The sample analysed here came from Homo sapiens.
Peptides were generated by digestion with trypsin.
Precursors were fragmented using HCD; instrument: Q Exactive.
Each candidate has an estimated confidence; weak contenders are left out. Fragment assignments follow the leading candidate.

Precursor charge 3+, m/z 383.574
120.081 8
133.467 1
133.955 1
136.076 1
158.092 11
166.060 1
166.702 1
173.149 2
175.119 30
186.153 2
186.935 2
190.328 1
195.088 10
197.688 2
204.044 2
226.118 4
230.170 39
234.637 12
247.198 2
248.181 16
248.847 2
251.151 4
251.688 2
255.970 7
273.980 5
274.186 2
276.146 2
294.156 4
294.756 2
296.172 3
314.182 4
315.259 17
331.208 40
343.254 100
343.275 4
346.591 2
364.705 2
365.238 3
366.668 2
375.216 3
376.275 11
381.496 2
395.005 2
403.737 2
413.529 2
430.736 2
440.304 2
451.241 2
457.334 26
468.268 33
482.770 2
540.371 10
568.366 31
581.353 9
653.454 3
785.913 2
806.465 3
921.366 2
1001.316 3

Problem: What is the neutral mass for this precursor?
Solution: 1147.700 Da = 3 × (m/z − 1.00728).

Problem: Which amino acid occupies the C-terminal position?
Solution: R, that is, arginine.

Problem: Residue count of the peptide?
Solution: 8 amino acid residues.

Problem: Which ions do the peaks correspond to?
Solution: 158.092 y1-NH3; 175.119 y1; 195.088 int(HG); 226.118 int(PQ); 230.170 cleaved tag; 234.637 y4^2+; 251.151 int(LH); 274.186 y2; 294.156 int(HGV); 314.182 y3-NH3; 315.259 a1; 331.208 y3; 343.254 b1; 403.737 y7^2+; 440.304 b2; 451.241 y4-NH3; 468.268 y4; 540.371 a3; 568.366 b3; 581.353 y5; 806.465 y7

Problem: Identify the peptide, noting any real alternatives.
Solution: (tmt)-LPQLHGVR
Probability: 0.99

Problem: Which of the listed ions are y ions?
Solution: y1, y2, y3, y4, y5 and y7.

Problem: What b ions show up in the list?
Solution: b1, b2 and b3.

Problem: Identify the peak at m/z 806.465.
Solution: m/z: 806.465 | Ion: y7 | Description: the last 7 residues (PQLHGVR), charge 1+

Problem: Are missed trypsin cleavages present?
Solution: No.